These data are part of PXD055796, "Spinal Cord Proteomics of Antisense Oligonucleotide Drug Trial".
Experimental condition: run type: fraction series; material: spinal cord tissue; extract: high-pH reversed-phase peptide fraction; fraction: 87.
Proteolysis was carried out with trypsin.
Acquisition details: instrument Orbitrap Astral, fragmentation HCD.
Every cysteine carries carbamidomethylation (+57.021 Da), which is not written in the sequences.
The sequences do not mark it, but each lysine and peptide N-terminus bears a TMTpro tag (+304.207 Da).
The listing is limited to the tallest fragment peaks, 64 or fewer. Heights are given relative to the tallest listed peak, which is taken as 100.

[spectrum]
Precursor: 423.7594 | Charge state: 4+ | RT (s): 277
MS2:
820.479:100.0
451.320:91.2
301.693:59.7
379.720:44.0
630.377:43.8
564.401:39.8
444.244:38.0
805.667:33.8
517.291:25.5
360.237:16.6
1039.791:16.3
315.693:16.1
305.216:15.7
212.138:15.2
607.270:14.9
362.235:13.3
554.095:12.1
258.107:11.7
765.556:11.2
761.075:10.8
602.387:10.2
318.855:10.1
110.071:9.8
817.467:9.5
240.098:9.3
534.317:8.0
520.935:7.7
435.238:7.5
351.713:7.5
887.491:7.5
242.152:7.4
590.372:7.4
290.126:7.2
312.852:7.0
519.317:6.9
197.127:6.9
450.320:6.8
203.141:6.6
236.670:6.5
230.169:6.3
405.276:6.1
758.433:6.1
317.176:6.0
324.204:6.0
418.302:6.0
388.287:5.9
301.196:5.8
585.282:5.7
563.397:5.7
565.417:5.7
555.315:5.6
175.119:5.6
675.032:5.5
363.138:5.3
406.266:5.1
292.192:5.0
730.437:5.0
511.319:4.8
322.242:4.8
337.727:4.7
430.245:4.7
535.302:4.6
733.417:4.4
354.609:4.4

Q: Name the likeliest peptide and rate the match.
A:
1) SLPQSDPVLK (0.98)

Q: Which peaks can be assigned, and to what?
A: y1 = 451.320 | y2 = 564.401 | b3 = 602.387 | b4 = 730.437 | b5 = 817.467

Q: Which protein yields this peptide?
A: Glyoxalase domain-containing protein 4 (GLOD4, Q9HC38), residues 146 to 155.

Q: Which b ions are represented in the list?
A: b3, b4 and b5.